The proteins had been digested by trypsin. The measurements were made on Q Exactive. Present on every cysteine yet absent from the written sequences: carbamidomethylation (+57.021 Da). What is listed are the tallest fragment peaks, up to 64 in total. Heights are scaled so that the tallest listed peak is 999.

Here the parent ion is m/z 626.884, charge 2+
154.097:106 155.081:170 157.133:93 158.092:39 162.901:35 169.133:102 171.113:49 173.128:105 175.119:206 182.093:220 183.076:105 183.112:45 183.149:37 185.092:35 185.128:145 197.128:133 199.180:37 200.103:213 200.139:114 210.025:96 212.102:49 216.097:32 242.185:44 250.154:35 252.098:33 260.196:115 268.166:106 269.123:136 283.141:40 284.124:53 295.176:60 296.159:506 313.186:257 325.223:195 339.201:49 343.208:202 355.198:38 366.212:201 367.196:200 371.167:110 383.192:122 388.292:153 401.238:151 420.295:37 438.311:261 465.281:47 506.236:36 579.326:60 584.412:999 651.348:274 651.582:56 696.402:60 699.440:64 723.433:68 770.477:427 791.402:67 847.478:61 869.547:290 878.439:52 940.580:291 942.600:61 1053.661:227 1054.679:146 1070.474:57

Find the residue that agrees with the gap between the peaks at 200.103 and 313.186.
A gap of 113.083 fits leucine or isoleucine (L/I), residue mass 113.084.

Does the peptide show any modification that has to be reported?
No, none to report.

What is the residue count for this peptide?
12 residues.

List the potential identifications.
- QALAVADPVKLK: 0.99

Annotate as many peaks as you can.
y2	260.196
y3	388.292
y5	584.412
y6	699.440
y7	770.477
y8	869.547
y9	940.580
y10	1053.661
b2	200.103
b3	313.186
y2-H2O	242.185
b2-H2O	182.093
b2-NH3	183.076
b3-H2O	295.176
b3-NH3	296.159
b4-H2O	366.212
b4-NH3	367.196
b5-H2O	465.281
b7-H2O	651.348
internal AL-CO	157.133
internal PV-CO	169.133
internal AV	171.113
internal AL	185.128
internal PV	197.128
internal ADP	284.124
internal PVK	325.223
internal VADP	383.192

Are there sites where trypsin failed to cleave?
1 in total, after K10.